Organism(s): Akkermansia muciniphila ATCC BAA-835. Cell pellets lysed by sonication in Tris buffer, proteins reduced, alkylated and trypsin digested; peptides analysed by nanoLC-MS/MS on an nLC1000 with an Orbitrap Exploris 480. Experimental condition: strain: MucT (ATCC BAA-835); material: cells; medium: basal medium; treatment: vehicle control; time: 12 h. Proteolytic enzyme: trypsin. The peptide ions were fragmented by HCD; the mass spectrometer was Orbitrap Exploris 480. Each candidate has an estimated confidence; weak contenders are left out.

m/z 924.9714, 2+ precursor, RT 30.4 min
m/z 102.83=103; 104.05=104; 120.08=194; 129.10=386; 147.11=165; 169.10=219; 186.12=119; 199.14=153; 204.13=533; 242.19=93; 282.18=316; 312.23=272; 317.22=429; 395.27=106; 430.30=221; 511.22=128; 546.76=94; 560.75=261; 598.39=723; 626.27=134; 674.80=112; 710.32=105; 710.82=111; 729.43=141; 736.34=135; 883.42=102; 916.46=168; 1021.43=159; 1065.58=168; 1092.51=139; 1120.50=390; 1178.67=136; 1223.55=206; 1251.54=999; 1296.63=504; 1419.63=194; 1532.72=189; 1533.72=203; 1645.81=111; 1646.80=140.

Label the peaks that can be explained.
147.11,y(1)
204.13,y(2)
317.22,y(3)
430.30,y(4)
598.39,y(6)
729.43,y(7)
1021.43,b(9)
511.22,b(9)(2+)
1120.50,b(10)
560.75,b(10)(2+)
1251.54,b(11)
626.27,b(11)(2+)
674.80,b(12)(2+)
1419.63,b(13)
710.32,b(13)(2+)
1532.72,b(14)
1645.81,b(15)
129.10,y(1)-H2O
186.12,y(2)-H2O
1092.51,a(10)
1223.55,a(11)
916.46,precursor-NH3(2+)
169.10,internal PA
282.18,internal PAL
395.27,internal PALL
104.05,immonium M
120.08,immonium F
710.82,b(13)(2+) iso1
1533.72,b(14) iso1
1646.80,b(15) iso1

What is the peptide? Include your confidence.
ANSFRDSENVMPALLGK (99%)

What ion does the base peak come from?
m/z 1251.54 is labelled b(11), which refers to the first 11 residues (ANSFRDSENVM), charge 1+.

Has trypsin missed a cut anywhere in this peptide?
1 missed: after R5.

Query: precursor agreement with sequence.
Referenced to the computed m/z of 924.9673, the error is +4.5 ppm.